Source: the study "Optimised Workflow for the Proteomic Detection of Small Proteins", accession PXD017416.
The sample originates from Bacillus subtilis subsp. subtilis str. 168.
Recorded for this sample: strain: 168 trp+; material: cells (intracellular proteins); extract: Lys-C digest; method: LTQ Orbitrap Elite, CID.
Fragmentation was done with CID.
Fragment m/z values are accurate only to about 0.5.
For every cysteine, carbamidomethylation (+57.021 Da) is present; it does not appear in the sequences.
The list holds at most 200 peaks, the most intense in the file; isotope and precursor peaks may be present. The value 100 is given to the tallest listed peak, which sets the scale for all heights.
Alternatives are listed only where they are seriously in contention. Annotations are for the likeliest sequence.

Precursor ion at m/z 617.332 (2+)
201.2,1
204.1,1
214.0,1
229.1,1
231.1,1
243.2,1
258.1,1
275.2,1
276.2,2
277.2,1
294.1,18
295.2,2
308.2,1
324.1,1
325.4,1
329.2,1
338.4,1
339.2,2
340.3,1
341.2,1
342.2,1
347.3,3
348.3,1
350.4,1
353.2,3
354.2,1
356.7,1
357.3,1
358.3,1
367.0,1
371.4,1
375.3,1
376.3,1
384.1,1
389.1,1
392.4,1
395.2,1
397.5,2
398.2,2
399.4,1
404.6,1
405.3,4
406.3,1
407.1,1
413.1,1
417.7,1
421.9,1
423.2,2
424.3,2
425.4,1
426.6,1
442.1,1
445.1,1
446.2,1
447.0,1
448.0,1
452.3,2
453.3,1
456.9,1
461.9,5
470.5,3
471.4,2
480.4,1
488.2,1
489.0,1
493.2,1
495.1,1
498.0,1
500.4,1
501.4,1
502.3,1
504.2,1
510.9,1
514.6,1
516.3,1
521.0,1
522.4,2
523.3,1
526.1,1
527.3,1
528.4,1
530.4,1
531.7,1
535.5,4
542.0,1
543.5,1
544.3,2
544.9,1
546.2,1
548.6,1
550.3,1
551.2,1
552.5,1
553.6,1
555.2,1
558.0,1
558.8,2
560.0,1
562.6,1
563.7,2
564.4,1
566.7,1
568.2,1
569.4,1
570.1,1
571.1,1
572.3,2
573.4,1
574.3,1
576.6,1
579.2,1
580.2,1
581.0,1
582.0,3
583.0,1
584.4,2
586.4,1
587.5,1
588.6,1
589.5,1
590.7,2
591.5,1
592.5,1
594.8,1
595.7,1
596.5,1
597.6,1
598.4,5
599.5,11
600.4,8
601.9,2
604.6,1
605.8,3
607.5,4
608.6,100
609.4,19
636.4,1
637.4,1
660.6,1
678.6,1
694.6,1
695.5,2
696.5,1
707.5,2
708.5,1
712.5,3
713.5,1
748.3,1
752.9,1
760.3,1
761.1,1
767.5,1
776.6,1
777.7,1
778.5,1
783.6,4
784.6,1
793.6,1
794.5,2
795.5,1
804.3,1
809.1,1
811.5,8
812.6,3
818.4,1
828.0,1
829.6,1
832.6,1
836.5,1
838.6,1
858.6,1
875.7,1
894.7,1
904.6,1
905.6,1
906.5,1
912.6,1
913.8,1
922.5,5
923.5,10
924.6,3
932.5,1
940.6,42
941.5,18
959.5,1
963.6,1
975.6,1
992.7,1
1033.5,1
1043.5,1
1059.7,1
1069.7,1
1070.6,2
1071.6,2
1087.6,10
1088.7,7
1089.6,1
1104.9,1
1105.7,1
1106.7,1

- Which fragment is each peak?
  294.1 y2+, 423.2 y3+, 522.4 y4+, 598.4 b5+, 712.5 b6+, 811.5 b7+, 940.6 b8+, 1087.6 b9+, 276.2 y2-H2O+, 405.3 y3-H2O+, 794.5 b7-NH3+, 922.5 b8-H2O+, 923.5 b8-NH3+, 1070.6 b9-NH3+, 783.6 a7+, 608.6 parent-H2O++, 406.3 y3-H2O+ iso1, 523.3 y4+ iso1, 713.5 b6+ iso1, 795.5 b7-NH3+ iso1, 812.6 b7+ iso1, 924.6 b8-NH3+ iso1, 941.5 b8+ iso1, 1071.6 b9-NH3+ iso1

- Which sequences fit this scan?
  QLREANVEFK
Chance of being right: 99%
Runners-up: none close